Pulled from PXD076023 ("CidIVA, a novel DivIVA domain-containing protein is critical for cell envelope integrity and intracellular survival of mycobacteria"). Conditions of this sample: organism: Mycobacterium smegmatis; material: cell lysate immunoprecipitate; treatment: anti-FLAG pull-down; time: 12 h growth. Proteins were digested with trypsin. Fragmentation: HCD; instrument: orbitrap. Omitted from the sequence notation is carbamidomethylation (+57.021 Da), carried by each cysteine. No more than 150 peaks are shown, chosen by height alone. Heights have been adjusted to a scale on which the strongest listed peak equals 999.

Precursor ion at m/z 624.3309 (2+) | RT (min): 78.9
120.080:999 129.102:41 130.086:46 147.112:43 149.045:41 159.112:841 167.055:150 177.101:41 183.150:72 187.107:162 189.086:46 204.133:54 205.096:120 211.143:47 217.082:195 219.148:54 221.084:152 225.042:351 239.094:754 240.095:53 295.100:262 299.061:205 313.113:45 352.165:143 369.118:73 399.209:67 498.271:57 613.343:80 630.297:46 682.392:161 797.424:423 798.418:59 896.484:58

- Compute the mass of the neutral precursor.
  A neutral mass of 1246.647 Da follows from (m/z − 1.00728) × 2.

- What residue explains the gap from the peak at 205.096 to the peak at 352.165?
  The interval measures 147.069 and matches phenylalanine (F), residue mass 147.068.

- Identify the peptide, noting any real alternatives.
  FGFVDALVHSR - 0.99

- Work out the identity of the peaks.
  399.21 → y3+
498.27 → y4+
682.39 → y6+
797.42 → y7+
896.48 → y8+
205.10 → b2+
352.17 → b3+
177.10 → a2+
120.08 → Imm-F

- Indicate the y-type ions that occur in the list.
  y3, y4, y6, y7 and y8.

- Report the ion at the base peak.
  It is Imm-F at m/z 120.080: the immonium ion of phenylalanine.

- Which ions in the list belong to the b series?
  b2 and b3.